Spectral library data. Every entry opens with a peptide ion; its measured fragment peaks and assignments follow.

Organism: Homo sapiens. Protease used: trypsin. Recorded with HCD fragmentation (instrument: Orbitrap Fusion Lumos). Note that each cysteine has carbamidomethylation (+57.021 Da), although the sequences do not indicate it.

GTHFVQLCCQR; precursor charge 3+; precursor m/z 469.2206
129.102 5
133.043 13 immonium C(cam)
175.119 10 y1
181.531 5
197.128 4
244.165 6
257.642 14
285.134 4 HF internal
286.151 4 y2-17
291.674 4
296.135 11 b3
303.177 9 y2
304.153 3
312.123 7 y4^2
313.158 18
369.701 17
378.215 3
407.167 7
415.209 4 a4
423.690 4
443.204 16 b4
446.182 6 y3-17
463.208 61 y3
511.268 4
514.278 6 a5
526.242 4
542.273 16 b5
554.236 14
558.325 3
559.299 4
606.213 13 y4-17
623.239 100 y4
628.839 3
652.322 3 b6-18
670.331 24 b6
736.324 41 y5
766.390 4 b7-17
783.414 9 b7
847.354 6 y6-17
874.471 3
Confidence: 99%

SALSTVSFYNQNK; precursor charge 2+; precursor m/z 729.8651
129.102 9 y1-18
136.076 23 immonium Y
147.113 10 y1
159.076 11 b2
175.119 8
181.542 20
249.160 7
272.160 13 b3
279.098 9
299.172 7
331.176 12
348.119 9
424.221 9
503.257 18 y4
523.290 8
559.251 9
560.280 13
659.346 8
666.321 22 y5
693.761 10
720.877 9
804.405 7
805.410 8
813.390 21 y6
822.409 8
872.457 8
879.435 12
883.403 7 y7-17
900.421 100 y7
904.474 12
975.506 8
999.490 37 y8
1022.529 11
1089.550 17
1100.537 29 y9
1151.544 11
1160.590 30
1170.548 8 y10-17
1182.555 12
1187.570 54 y10
Confidence: 99%

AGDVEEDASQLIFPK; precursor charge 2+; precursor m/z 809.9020
136.076 12
147.113 9 y1
181.544 22
187.108 7
201.123 6 VE-28 internal
228.134 6
229.118 7 VE internal
244.093 53 b3
244.166 40 y2
315.166 29 a4
343.161 12 b4
355.124 8
391.234 58 y3
454.197 7 b5-18
472.205 11 b5
484.167 6
504.317 12 y4
570.287 9
611.616 6
617.403 10 y5
716.272 6 b7
745.461 6 y6
755.320 6
787.313 7 b8
803.420 6
832.494 35 y7
886.419 11
903.527 27 y8
904.455 11
986.485 6
1002.402 7 b10
1018.557 58 y9
1097.468 7 b11-18
1115.484 14 b11
1147.599 85 y10
1228.570 9 b12
1249.632 7
1258.637 10 y11-18
1276.641 100 y11
1356.719 6
Confidence: 99%